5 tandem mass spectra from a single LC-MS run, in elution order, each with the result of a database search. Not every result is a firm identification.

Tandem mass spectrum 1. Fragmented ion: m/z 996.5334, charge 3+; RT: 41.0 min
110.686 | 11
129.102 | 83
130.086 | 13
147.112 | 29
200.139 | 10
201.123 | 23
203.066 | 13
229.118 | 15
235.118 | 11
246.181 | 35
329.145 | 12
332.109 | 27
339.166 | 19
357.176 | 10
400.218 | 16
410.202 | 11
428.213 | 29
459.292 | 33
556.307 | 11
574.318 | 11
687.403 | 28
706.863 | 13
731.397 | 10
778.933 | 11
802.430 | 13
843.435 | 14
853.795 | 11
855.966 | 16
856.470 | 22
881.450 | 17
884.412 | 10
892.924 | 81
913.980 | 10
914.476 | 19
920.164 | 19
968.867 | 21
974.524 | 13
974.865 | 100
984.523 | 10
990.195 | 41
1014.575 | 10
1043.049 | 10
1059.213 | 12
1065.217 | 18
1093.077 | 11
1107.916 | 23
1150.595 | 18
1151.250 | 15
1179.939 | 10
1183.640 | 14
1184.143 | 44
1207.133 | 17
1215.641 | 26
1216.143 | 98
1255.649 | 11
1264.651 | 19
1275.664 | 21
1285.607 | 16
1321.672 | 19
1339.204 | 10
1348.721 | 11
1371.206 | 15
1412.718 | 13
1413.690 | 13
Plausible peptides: {"EVAGAKPHITAAEGKLHNM[Oxidation]IVDLDNVVK isolated at M+2": "99%"}
Annotated peaks:
110.686 | 11 <n/a>
129.102 | 83 <y1-H2O>
130.086 | 13 <y1-NH3>
147.112 | 29 <y1>
200.139 | 10 <n/a>
201.123 | 23 <a2>
203.066 | 13 <n/a>
229.118 | 15 <b2>
235.118 | 11 <n/a>
246.181 | 35 <y2>
329.145 | 12 <int(DNV)>
332.109 | 27 <n/a>
339.166 | 19 <b4-H2O>
357.176 | 10 <b4>
400.218 | 16 <a5>
410.202 | 11 <b5-H2O>
428.213 | 29 <b5>
459.292 | 33 <y4>
556.307 | 11 <b6>
574.318 | 11 <y5>
687.403 | 28 <y6>
706.863 | 13 <y12++>
731.397 | 10 <n/a>
778.933 | 11 <n/a>
802.430 | 13 <y7>
843.435 | 14 <n/a>
853.795 | 11 <n/a>
855.966 | 16 <b17++>
856.470 | 22 <b17++ iso1>
881.450 | 17 <n/a>
884.412 | 10 <n/a>
892.924 | 81 <n/a>
913.980 | 10 <n/a>
914.476 | 19 <n/a>
920.164 | 19 <n/a>
968.867 | 21 <n/a>
974.524 | 13 <n/a>
974.865 | 100 <n/a>
984.523 | 10 <n/a>
990.195 | 41 <precursor-NH3+++>
1014.575 | 10 <y9>
1043.049 | 10 <b20++>
1059.213 | 12 <n/a>
1065.217 | 18 <n/a>
1093.077 | 11 <n/a>
1107.916 | 23 <n/a>
1150.595 | 18 <n/a>
1151.250 | 15 <n/a>
1179.939 | 10 <n/a>
1183.640 | 14 <y22-CH4SO++>
1184.143 | 44 <y22-CH4SO++ iso1>
1207.133 | 17 <y22-NH3++>
1215.641 | 26 <y22++>
1216.143 | 98 <y22++ iso1>
1255.649 | 11 <n/a>
1264.651 | 19 <n/a>
1275.664 | 21 <b13>
1285.607 | 16 <n/a>
1321.672 | 19 <n/a>
1339.204 | 10 <n/a>
1348.721 | 11 <y12-CH4SO>
1371.206 | 15 <n/a>
1412.718 | 13 <y12>
1413.690 | 13 <n/a>

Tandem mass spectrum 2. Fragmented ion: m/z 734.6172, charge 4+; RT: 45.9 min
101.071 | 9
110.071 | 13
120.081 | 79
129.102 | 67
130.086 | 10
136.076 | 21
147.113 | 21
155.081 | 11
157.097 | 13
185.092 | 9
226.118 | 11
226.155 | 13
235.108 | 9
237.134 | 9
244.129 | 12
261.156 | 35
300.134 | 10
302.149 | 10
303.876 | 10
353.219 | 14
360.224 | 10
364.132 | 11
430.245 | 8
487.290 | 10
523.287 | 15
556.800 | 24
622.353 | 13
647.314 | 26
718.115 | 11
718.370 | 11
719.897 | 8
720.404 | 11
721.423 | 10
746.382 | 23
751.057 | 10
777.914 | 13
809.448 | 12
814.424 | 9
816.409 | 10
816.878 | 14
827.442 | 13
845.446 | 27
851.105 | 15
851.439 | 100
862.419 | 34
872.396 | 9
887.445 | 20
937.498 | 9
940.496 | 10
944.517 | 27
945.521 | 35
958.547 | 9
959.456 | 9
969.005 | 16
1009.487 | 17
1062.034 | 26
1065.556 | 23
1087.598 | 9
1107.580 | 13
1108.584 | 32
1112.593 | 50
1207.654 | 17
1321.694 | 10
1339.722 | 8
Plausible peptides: {"FSM[Oxidation]PGFKGEGPEVDVNLPKADVDVSGPK isolated at M+3": "80%", "FSM[Oxidation]PGFKGEGPEVDVN[Deamidated]LPKADVDVSGPK isolated at M+2": "5%"}
Annotated peaks (best match):
101.071 | 9 <n/a>
110.071 | 13 <n/a>
120.081 | 79 <imm F>
129.102 | 67 <y1-H2O>
130.086 | 10 <y1-NH3>
136.076 | 21 <n/a>
147.113 | 21 <y1>
155.081 | 11 <n/a>
157.097 | 13 <n/a>
185.092 | 9 <n/a>
226.118 | 11 <int(VSG-H2O)>
226.155 | 13 <y2-H2O>
235.108 | 9 <b2>
237.134 | 9 <n/a>
244.129 | 12 <int(VSG)>
261.156 | 35 <n/a>
300.134 | 10 <n/a>
302.149 | 10 <int(PGF)>
303.876 | 10 <n/a>
353.219 | 14 <n/a>
360.224 | 10 <n/a>
364.132 | 11 <b3-H2O>
430.245 | 8 <int(PGFK)>
487.290 | 10 <y5>
523.287 | 15 <n/a>
556.800 | 24 <y11++>
622.353 | 13 <n/a>
647.314 | 26 <n/a>
718.115 | 11 <n/a>
718.370 | 11 <n/a>
719.897 | 8 <y14++>
720.404 | 11 <y14++ iso1>
721.423 | 10 <n/a>
746.382 | 23 <n/a>
751.057 | 10 <n/a>
777.914 | 13 <n/a>
809.448 | 12 <n/a>
814.424 | 9 <n/a>
816.409 | 10 <y8>
816.878 | 14 <n/a>
827.442 | 13 <n/a>
845.446 | 27 <n/a>
851.105 | 15 <y25+++>
851.439 | 100 <y25+++ iso1>
862.419 | 34 <n/a>
872.396 | 9 <n/a>
887.445 | 20 <y9>
937.498 | 9 <n/a>
940.496 | 10 <n/a>
944.517 | 27 <n/a>
945.521 | 35 <n/a>
958.547 | 9 <n/a>
959.456 | 9 <b18++>
969.005 | 16 <n/a>
1009.487 | 17 <n/a>
1062.034 | 26 <n/a>
1065.556 | 23 <n/a>
1087.598 | 9 <n/a>
1107.580 | 13 <n/a>
1108.584 | 32 <n/a>
1112.593 | 50 <y11>
1207.654 | 17 <n/a>
1321.694 | 10 <n/a>
1339.722 | 8 <y13>

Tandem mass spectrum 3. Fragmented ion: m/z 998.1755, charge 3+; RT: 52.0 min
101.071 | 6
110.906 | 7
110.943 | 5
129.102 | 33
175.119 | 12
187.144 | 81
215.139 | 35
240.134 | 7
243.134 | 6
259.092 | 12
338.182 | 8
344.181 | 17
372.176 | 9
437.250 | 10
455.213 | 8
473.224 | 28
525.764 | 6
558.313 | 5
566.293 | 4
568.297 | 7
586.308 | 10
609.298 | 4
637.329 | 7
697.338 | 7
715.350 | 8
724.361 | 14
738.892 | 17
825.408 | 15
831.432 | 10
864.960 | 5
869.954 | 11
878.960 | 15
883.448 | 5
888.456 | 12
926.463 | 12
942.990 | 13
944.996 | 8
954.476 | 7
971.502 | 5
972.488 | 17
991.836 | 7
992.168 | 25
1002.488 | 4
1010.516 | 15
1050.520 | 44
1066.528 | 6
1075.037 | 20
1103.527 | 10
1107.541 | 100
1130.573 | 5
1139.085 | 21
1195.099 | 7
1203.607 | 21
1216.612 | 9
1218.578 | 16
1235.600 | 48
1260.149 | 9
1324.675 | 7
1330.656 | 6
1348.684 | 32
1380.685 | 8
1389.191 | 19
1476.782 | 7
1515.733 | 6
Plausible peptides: {"TIEELEKEMLNGQKLQGPQTSAEVYR isolated at M+1": "99%"}
Annotated peaks:
101.071 | 6 <imm Q>
110.906 | 7 <n/a>
110.943 | 5 <n/a>
129.102 | 33 <n/a>
175.119 | 12 <y1>
187.144 | 81 <a2>
215.139 | 35 <b2>
240.134 | 7 <n/a>
243.134 | 6 <int(IE)>
259.092 | 12 <int(EE)>
338.182 | 8 <y2>
344.181 | 17 <b3>
372.176 | 9 <int(IEE)>
437.250 | 10 <y3>
455.213 | 8 <b4-H2O>
473.224 | 28 <b4>
525.764 | 6 <y9++>
558.313 | 5 <a5>
566.293 | 4 <y4>
568.297 | 7 <b5-H2O>
586.308 | 10 <b5>
609.298 | 4 <y11-H2O++>
637.329 | 7 <y5>
697.338 | 7 <b6-H2O>
715.350 | 8 <b6>
724.361 | 14 <y6>
738.892 | 17 <y13++>
825.408 | 15 <y7>
831.432 | 10 <y15++>
864.960 | 5 <n/a>
869.954 | 11 <b15-H2O++>
878.960 | 15 <b15++>
883.448 | 5 <y23+++>
888.456 | 12 <y16++>
926.463 | 12 <y24+++>
942.990 | 13 <b16++>
944.996 | 8 <y17++>
954.476 | 7 <b8-H2O>
971.502 | 5 <b17++>
972.488 | 17 <b8>
991.836 | 7 <precursor-H2O+++>
992.168 | 25 <precursor-NH3+++>
1002.488 | 4 <n/a>
1010.516 | 15 <y18++>
1050.520 | 44 <y9>
1066.528 | 6 <y19-NH3++>
1075.037 | 20 <y19++>
1103.527 | 10 <b9>
1107.541 | 100 <y10>
1130.573 | 5 <y20-NH3++>
1139.085 | 21 <y20++>
1195.099 | 7 <y21-NH3++>
1203.607 | 21 <y21++>
1216.612 | 9 <b10>
1218.578 | 16 <y11-NH3>
1235.600 | 48 <y11>
1260.149 | 9 <y22++>
1324.675 | 7 <y23++>
1330.656 | 6 <b11>
1348.684 | 32 <y12>
1380.685 | 8 <y24-NH3++>
1389.191 | 19 <y24++>
1476.782 | 7 <y13>
1515.733 | 6 <b13>

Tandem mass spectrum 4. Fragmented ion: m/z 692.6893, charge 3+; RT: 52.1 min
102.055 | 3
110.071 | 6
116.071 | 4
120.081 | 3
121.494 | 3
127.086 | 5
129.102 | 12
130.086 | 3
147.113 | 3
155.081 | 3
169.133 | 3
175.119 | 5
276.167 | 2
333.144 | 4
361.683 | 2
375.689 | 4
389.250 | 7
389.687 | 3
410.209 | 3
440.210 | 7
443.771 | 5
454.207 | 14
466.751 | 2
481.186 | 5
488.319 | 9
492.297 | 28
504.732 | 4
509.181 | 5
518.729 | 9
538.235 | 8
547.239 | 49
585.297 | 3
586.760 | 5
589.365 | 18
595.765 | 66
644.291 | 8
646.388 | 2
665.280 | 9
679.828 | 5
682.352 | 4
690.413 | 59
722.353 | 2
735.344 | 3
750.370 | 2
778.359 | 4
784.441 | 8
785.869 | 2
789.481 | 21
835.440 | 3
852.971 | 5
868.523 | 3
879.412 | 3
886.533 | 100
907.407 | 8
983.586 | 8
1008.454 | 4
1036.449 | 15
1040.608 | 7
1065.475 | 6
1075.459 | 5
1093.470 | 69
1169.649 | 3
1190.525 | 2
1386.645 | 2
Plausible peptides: {"C[Pyro-carbamidomethyl]DLHRLEEGPPVTTVLTR": "70%"}
Annotated peaks:
102.055 | 3 <imm E>
110.071 | 6 <imm H>
116.071 | 4 <n/a>
120.081 | 3 <n/a>
121.494 | 3 <n/a>
127.086 | 5 <int(GP-CO)>
129.102 | 12 <n/a>
130.086 | 3 <n/a>
147.113 | 3 <n/a>
155.081 | 3 <int(GP)>
169.133 | 3 <n/a>
175.119 | 5 <y1>
276.167 | 2 <y2>
333.144 | 4 <b5++>
361.683 | 2 <n/a>
375.689 | 4 <n/a>
389.250 | 7 <y3>
389.687 | 3 <b6++>
410.209 | 3 <n/a>
440.210 | 7 <n/a>
443.771 | 5 <y8++>
454.207 | 14 <b7++>
466.751 | 2 <n/a>
481.186 | 5 <a4>
488.319 | 9 <y4>
492.297 | 28 <y9++>
504.732 | 4 <n/a>
509.181 | 5 <b4>
518.729 | 9 <b8++>
538.235 | 8 <b9-H2O++>
547.239 | 49 <b9++>
585.297 | 3 <n/a>
586.760 | 5 <b10-H2O++>
589.365 | 18 <y5>
595.765 | 66 <b10++>
644.291 | 8 <b11++>
646.388 | 2 <n/a>
665.280 | 9 <b5>
679.828 | 5 <n/a>
682.352 | 4 <n/a>
690.413 | 59 <y6>
722.353 | 2 <n/a>
735.344 | 3 <b13-H2O++>
750.370 | 2 <a6>
778.359 | 4 <b6>
784.441 | 8 <y14++>
785.869 | 2 <b14-H2O++>
789.481 | 21 <y7>
835.440 | 3 <n/a>
852.971 | 5 <y15++>
868.523 | 3 <y8-H2O>
879.412 | 3 <a7>
886.533 | 100 <y8>
907.407 | 8 <b7>
983.586 | 8 <y9>
1008.454 | 4 <a8>
1036.449 | 15 <b8>
1040.608 | 7 <y10>
1065.475 | 6 <a9>
1075.459 | 5 <b9-H2O>
1093.470 | 69 <b9>
1169.649 | 3 <y11>
1190.525 | 2 <b10>
1386.645 | 2 <b12>

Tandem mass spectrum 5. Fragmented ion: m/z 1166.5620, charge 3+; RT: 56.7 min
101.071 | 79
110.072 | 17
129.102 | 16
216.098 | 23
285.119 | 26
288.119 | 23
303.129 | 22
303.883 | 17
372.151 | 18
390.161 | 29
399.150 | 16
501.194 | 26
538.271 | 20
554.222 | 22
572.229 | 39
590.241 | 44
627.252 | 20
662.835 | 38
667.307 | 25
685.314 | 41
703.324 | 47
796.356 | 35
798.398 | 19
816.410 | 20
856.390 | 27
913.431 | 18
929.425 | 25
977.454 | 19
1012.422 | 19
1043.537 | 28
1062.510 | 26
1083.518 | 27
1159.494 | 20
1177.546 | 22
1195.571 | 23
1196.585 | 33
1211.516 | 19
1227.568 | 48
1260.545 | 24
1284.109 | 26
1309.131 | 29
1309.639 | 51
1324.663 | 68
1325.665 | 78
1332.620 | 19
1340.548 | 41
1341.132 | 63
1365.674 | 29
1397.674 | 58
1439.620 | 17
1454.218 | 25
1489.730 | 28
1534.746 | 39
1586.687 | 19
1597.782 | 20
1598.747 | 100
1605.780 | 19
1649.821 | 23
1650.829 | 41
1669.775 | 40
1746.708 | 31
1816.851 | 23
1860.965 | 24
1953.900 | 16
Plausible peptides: {"SSQSEALLNITNN[Deamidated]GIHFAPLQTFTDEEMM[Oxidation]IK isolated at M+1": "75%", "SSQSEALLNITN[Deamidated]NGIHFAPLQTFTDEEMM[Oxidation]IK isolated at M+1": "10%"}
Annotated peaks (best match):
101.071 | 79 <imm Q>
110.072 | 17 <imm H>
129.102 | 16 <y1-H2O>
216.098 | 23 <int(SQ)>
285.119 | 26 <b3-H2O>
288.119 | 23 <int(SEA)>
303.129 | 22 <b3>
303.883 | 17 <n/a>
372.151 | 18 <b4-H2O>
390.161 | 29 <b4>
399.150 | 16 <n/a>
501.194 | 26 <b5-H2O>
538.271 | 20 <y4>
554.222 | 22 <n/a>
572.229 | 39 <b6-H2O>
590.241 | 44 <b6>
627.252 | 20 <n/a>
662.835 | 38 <n/a>
667.307 | 25 <y5>
685.314 | 41 <b7-H2O>
703.324 | 47 <b7>
796.356 | 35 <y6>
798.398 | 19 <b8-H2O>
816.410 | 20 <b8>
856.390 | 27 <n/a>
913.431 | 18 <b9-NH3>
929.425 | 25 <n/a>
977.454 | 19 <y16++>
1012.422 | 19 <y8>
1043.537 | 28 <b10>
1062.510 | 26 <y18++>
1083.518 | 27 <n/a>
1159.494 | 20 <y9>
1177.546 | 22 <n/a>
1195.571 | 23 <y21-CH4SO++>
1196.585 | 33 <n/a>
1211.516 | 19 <n/a>
1227.568 | 48 <y21++>
1260.545 | 24 <y10>
1284.109 | 26 <y22++>
1309.131 | 29 <y23-CH4SO++>
1309.639 | 51 <y23-CH4SO++ iso1>
1324.663 | 68 <n/a>
1325.665 | 78 <n/a>
1332.620 | 19 <y23-NH3++>
1340.548 | 41 <n/a>
1341.132 | 63 <y23++>
1365.674 | 29 <y24-CH4SO++>
1397.674 | 58 <y24++>
1439.620 | 17 <n/a>
1454.218 | 25 <y25++>
1489.730 | 28 <y26++>
1534.746 | 39 <y13-CH4SO>
1586.687 | 19 <n/a>
1597.782 | 20 <y28++>
1598.747 | 100 <y13>
1605.780 | 19 <y14-CH4SO>
1649.821 | 23 <n/a>
1650.829 | 41 <n/a>
1669.775 | 40 <y14>
1746.708 | 31 <n/a>
1816.851 | 23 <y15>
1860.965 | 24 <n/a>
1953.900 | 16 <y16>

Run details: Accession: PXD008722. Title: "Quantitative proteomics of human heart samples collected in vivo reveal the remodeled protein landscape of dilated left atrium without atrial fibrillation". Species: Homo sapiens. Sample details: material: right atrium biopsy; clinical group: mitral valve regurgitation; fraction: 2. The proteins were cleaved with trypsin. Spectra were acquired by HCD fragmentation; the instrument was Q Exactive.